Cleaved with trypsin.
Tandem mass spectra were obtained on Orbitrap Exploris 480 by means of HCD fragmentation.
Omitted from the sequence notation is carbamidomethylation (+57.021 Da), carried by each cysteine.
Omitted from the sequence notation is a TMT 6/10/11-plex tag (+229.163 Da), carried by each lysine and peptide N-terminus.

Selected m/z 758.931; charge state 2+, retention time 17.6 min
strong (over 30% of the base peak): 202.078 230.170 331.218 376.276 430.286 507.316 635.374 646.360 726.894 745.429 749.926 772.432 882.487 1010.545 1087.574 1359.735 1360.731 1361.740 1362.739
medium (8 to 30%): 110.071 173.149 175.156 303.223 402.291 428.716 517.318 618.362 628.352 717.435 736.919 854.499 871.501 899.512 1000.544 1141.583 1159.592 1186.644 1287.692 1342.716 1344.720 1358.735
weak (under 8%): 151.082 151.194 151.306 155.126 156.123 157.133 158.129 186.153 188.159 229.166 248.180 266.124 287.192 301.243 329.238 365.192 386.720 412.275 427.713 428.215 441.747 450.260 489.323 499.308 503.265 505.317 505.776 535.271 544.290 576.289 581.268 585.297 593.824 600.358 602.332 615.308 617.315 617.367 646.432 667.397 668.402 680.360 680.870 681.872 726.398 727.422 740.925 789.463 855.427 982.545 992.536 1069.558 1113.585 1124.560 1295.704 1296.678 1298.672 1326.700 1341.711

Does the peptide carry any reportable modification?
Modifications to report: none.

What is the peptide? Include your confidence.
TVSEVHQMK (99%)

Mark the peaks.
immonium H 110.071
cleaved tag 230.170
int(HQ) 266.124
a1+ 303.223
b1+ 331.218
int(VHQ) 365.192
y1+ 376.276
y4++ 386.720
a2+ 402.291
b2-H2O+ 412.275
b2+ 430.286
b6++ 441.747
a3+ 489.323
b3-H2O+ 499.308
b7++ 505.776
y2+ 507.316
b3+ 517.318
y7++ 544.290
y8++ 593.824
y3-H2O+ 617.367
a4+ 618.362
b4-H2O+ 628.352
y3+ 635.374
b4+ 646.360
a5+ 717.435
b5-H2O+ 727.422
b5+ 745.429
prec-H2O++ 749.926
y4+ 772.432
y5+ 871.501
b6+ 882.487
a7+ 982.545
b7-H2O+ 992.536
y6+ 1000.544
b7+ 1010.545
y7-H2O+ 1069.558
y7+ 1087.574
a8+ 1113.585
b8-NH3+ 1124.560
b8+ 1141.583
y8+ 1186.644

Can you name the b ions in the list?
b1, b2, b3, b4, b5, b6, b7 and b8.